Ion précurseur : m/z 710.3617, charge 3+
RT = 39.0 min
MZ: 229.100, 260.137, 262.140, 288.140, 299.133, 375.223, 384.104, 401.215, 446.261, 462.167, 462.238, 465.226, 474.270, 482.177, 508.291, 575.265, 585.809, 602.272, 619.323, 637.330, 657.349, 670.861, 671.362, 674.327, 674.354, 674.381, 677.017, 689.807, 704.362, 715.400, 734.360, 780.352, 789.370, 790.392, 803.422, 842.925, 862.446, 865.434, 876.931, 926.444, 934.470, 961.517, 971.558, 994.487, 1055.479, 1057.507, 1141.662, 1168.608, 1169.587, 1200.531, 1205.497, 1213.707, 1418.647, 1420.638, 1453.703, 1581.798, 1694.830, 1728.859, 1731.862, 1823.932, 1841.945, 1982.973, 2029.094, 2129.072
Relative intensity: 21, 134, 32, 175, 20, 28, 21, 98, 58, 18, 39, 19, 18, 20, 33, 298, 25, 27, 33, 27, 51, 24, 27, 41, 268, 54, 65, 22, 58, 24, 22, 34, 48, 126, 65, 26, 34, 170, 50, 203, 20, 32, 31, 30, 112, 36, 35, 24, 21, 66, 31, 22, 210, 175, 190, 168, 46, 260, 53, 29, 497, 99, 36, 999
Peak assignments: 229.100 (int(PM)) | 260.137 (a2) | 262.140 (y2) | 288.140 (b2) | 375.223 (y3) | 401.215 (b3) | 446.261 (y4) | 462.238 (int(FKGE)) | 670.861 (b11^2) | 671.362 (b11^2 M+1) | 674.354 (y6) | 704.362 (prec-H2O^3) | 715.400 (b6-H2O) | 789.370 (y7) | 862.446 (b7) | 926.444 (y8) | 934.470 (b16^2) | 961.517 (b8) | 1055.479 (y9) | 1453.703 (y13) | 1581.798 (y14) | 1728.859 (y15) | 1823.932 (y16-H2O) | 1841.945 (y16) | 1982.973 (b17) | 2129.072 (prec)
Sequence: TWIFKGEVLEHDPMALDK
Probability correct: 0.99
Modifications: none | Molecular formula: C98H149N23O28S | Mass error: -1.4 ppm | Matched intensity: 64% | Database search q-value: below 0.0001 | From protein: Small ribosomal subunit protein uS3 (rpsC, B8H4E0) | Protein positions: 200-217 | Measured neutral mass: 2128.063 Da | Order not fixed by the main ion series: T1-W2, G6-E7, P13-M14

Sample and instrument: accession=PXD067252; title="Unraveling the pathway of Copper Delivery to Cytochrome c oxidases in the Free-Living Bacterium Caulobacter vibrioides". Derived from Caulobacter vibrioides NA1000. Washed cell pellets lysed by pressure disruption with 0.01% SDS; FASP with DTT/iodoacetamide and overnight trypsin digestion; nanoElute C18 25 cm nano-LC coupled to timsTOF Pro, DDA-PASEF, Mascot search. Experimental condition: strain: NA1000; material: whole cells. The peptides result from digestion with trypsin. Instrument | timsTOF Pro.